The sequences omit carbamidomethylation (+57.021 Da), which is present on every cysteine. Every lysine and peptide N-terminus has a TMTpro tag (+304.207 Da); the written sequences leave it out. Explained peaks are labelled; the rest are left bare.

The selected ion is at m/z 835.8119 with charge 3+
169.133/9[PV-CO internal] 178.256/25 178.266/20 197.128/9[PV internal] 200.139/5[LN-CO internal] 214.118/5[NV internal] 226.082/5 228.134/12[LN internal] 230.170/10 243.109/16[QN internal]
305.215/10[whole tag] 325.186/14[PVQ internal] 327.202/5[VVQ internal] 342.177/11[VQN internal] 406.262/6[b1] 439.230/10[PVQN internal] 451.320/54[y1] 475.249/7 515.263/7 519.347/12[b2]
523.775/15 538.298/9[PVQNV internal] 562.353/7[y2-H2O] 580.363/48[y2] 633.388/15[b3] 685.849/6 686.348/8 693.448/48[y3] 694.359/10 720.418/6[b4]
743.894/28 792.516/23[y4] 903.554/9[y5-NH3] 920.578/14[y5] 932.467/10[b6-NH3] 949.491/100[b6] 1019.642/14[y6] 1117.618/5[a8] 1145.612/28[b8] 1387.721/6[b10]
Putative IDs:
1. TLNSNDPVQNVVQVLEK (prob. 0.99)
PTMs: only the fixed ones | Precursor mass error: +1.7 ppm | Intensity explained: 79% | Backbone bonds with an ion: 13 of 16 | Source protein: Kinesin-like protein KIF13A (Kif13a, Q9EQW7) | Residues: 591-607 | Precursor neutral mass: 2504.414 Da | Order taken from the database: N5-D6, P7-V8, Q9-N10

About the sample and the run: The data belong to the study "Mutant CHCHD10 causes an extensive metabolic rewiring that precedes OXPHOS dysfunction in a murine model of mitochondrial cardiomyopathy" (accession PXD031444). Taxonomy: Mus musculus. Experimental condition: material: heart. Enzyme used for proteolysis: trypsin. Peptides were fragmented with HCD and the spectra were recorded on Orbitrap Fusion Lumos.